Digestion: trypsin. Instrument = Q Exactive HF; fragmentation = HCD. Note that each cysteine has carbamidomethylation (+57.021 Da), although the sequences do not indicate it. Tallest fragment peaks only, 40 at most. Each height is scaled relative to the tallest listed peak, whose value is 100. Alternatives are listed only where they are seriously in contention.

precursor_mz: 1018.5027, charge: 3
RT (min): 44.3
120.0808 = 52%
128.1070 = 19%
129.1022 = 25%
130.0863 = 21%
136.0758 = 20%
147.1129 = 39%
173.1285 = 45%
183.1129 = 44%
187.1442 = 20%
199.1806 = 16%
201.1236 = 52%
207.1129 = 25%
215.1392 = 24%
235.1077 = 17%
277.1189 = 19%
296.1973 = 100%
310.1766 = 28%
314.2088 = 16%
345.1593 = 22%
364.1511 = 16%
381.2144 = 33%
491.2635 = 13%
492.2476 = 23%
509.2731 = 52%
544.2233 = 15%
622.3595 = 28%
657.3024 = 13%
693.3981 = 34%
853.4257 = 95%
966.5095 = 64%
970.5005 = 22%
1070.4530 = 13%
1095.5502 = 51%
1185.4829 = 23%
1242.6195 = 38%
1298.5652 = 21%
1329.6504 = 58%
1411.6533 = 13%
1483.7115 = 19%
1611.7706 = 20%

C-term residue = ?
K = lysine.

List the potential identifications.
VTLIDGSFHPVDSDQLSFEICAIQAYK
Confidence: near certain, 99%

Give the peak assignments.
imm(F) at 120.08 | y(1)-H2O at 129.10 | y(1)-NH3 at 130.09 | imm(Y) at 136.08 | y(1) at 147.11 | a(2) at 173.13 | b(2)-H2O at 183.11 | internal TL-CO at 187.14 | b(2) at 201.12 | internal SF-CO at 207.11 | internal TL at 215.14 | internal SF at 235.11 | internal FE at 277.12 | b(3)-H2O at 296.20 | y(2) at 310.18 | b(3) at 314.21 | internal ICA at 345.16 | internal SFE at 364.15 | y(3) at 381.21 | y(4)-H2O at 491.26 | y(4)-NH3 at 492.25 | y(4) at 509.27 | y(5) at 622.36 | y(6) at 693.40 | y(7) at 853.43 | y(8) at 966.51 | b(9) at 970.50 | y(9) at 1095.55 | y(10) at 1242.62 | y(11) at 1329.65 | b(14) at 1483.71 | b(15) at 1611.77

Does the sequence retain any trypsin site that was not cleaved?
Zero missed sites.

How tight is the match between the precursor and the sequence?
The m/z should be 1018.5023 in theory, so the error is +0.4 ppm.

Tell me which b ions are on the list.
b2, b3, b9, b14 and b15.

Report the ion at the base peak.
The peak at m/z 296.1973 belongs to b(3)-H2O, i.e. the first 3 residues (VTL), charge 1+ after loss of water.